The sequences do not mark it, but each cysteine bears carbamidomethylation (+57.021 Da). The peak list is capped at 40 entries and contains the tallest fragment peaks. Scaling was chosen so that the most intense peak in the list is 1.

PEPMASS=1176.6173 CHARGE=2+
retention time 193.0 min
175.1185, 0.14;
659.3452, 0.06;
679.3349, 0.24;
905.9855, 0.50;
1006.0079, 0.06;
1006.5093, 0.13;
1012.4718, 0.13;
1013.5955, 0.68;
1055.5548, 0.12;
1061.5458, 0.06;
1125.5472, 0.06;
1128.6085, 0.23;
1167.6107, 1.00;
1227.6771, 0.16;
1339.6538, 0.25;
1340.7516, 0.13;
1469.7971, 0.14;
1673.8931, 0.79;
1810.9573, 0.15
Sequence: EIVAEHGFELVDHNLVLYVR
How sure: almost certain, 99%
Chemical formula: C108H166N28O31 | Calculated monoisotopic mass: 2351.2274 Da | Precursor error: -3.1 ppm | Bonds covered: 10 of 19 | Protein match: Ferric uptake regulation protein (fur, Q52083) | Order not fixed by the main ion series: E1-I2, A4-E5, G7-F8, H13-V19
Peak identities: 175.12 -> y1; 679.33 -> b6; 905.99 -> y15^2; 1006.01 -> y17^2; 1006.51 -> y17^2 iso1; 1012.47 -> b9; 1013.60 -> y8; 1055.55 -> y18^2; 1125.55 -> b10; 1128.61 -> y9; 1167.61 -> prec-H2O^2; 1227.68 -> y10; 1339.65 -> b12; 1340.75 -> y11; 1469.80 -> y12; 1673.89 -> y14; 1810.96 -> y15

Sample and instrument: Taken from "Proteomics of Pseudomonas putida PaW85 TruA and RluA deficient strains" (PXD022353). Sample organism: Pseudomonas putida KT2440. Experimental condition: strain: PaW85 (KT2440 isogenic); material: whole cells; genotype: rluA deletion; medium: M9 glucose + casamino acids; time: mid-log phase. The proteins were cleaved with trypsin. Acquired on LTQ Orbitrap XL.